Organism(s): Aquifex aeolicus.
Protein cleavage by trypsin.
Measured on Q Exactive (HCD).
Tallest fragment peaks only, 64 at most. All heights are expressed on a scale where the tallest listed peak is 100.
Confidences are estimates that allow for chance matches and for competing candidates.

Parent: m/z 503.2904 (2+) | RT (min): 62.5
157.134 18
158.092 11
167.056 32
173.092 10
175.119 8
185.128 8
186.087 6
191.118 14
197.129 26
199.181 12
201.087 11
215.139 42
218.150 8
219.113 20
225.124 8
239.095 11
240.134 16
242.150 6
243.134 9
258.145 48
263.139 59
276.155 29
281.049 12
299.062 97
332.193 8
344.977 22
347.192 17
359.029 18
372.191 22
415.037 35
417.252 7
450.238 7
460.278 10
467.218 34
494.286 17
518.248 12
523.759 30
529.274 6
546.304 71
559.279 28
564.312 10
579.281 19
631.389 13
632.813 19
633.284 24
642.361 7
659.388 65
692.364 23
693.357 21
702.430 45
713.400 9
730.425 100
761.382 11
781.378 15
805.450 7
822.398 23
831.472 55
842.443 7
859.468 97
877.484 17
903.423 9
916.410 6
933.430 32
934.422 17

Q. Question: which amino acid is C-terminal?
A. Lysine, symbol K.

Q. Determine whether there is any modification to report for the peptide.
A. None.

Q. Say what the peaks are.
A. 276.155 = y2 +EK, 347.192 = y3 +A, 460.278 = y4 +L, 546.304 = b4, 659.388 = b5 +L, 730.425 = b6 +A, 859.468 = b7 +E, 258.145 = y2-H2O, 529.274 = b4-NH3, 642.361 = b5-NH3, 713.400 = b6-NH3, 842.443 = b7-NH3, 631.389 = a5, 702.430 = a6, 831.472 = a7, 494.286 = parent-H2O^2+

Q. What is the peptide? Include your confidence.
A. RLFELAEK
How sure: 99%
Probably co-isolated: EIFAIGDKDGENAK, 3+, precursor 502.92. Ions: 218.150 = y2, 243.134 = b2, 332.193 = y3, 633.284 = y6, 761.382 = y7, 933.430 = y9